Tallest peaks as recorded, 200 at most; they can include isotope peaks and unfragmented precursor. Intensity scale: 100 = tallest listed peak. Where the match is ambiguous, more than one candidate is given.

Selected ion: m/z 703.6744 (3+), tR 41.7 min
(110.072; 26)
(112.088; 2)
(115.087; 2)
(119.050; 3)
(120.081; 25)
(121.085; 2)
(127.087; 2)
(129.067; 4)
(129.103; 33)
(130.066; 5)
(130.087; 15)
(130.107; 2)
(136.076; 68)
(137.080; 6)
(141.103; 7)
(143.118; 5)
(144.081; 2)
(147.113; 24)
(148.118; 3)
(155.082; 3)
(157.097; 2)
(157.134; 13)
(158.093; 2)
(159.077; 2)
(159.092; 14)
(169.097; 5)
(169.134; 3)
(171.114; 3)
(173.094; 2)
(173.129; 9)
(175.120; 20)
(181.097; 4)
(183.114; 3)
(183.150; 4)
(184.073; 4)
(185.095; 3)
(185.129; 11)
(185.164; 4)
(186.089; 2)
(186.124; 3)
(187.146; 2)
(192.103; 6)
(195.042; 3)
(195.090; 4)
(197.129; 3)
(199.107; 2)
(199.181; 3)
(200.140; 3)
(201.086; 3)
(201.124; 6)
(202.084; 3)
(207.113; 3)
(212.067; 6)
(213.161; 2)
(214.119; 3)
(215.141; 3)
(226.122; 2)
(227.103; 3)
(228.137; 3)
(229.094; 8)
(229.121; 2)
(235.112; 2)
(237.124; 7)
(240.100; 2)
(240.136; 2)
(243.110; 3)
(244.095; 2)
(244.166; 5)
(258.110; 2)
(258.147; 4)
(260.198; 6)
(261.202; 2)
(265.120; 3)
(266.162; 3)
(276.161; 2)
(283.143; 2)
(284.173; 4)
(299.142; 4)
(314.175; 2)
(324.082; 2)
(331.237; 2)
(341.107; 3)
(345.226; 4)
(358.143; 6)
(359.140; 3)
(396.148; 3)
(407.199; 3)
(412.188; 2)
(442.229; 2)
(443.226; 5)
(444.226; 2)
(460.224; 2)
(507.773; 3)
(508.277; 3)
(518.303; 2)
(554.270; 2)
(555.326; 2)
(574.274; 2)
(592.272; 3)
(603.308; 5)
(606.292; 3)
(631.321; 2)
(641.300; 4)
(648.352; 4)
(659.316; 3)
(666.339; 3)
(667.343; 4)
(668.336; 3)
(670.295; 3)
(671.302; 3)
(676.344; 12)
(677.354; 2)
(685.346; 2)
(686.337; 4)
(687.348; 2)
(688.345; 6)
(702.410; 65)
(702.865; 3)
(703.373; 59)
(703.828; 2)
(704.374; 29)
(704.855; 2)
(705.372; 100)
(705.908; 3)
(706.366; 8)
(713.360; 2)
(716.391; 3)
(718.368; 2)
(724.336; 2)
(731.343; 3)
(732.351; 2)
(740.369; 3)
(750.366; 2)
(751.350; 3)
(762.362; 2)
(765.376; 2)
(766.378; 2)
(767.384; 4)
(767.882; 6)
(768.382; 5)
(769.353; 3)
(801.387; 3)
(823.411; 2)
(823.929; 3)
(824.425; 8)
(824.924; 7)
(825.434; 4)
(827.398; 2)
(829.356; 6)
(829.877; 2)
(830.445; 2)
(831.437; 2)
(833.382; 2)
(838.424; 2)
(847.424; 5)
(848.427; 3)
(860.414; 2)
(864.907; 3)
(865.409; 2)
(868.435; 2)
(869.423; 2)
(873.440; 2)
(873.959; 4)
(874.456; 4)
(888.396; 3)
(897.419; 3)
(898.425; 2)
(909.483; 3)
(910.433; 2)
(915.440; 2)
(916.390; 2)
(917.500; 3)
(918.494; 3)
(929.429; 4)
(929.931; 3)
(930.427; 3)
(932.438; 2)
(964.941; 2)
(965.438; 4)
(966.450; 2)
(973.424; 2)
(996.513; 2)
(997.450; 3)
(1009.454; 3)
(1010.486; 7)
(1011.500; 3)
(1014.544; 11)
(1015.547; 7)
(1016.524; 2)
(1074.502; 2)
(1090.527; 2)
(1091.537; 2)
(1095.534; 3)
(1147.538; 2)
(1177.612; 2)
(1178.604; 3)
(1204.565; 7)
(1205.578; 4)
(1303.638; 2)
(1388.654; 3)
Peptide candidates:
1. YTGGQVYYYPSFQASIHK (0.90)
Mods: none
Precursor mass error: +0.5 ppm
Cleavages seen: 9 of 17
Neutral mass: 2108.001 Da
Annotated peaks:
- H immonium, 110.072
- F immonium, 120.081
- F immonium+i, 121.085
- y1-H2O, 129.103
- y1-NH3, 130.087
- y1-H2O+i, 130.107
- Y immonium, 136.076
- Y immonium+i, 137.080
- y1, 147.113
- y1+i, 148.118
- a2, 237.124
- internal GGQ, 243.110
- b2, 265.120
- y2-H2O, 266.162
- y2, 284.173
- internal PSFQ, 460.224
- y9(2+), 507.773
- y9(2+)+i, 508.277
- y5, 555.326
- b6, 606.292
- b7-H2O, 751.350
- b7, 769.353
- y8, 917.500
- y9, 1014.544
- y9+i, 1015.547
- y10, 1177.612
Likely interfering peptide: LAEQAERYEEM(ox)VSFMEK, 3+, precursor 702.66. Ions: b2 185.129, b3 314.175, y3 407.199, b4 442.229, y4 554.270, y5 641.300, y6 740.369, b9 1090.527

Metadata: The protease here was trypsin. Precursors were fragmented using HCD.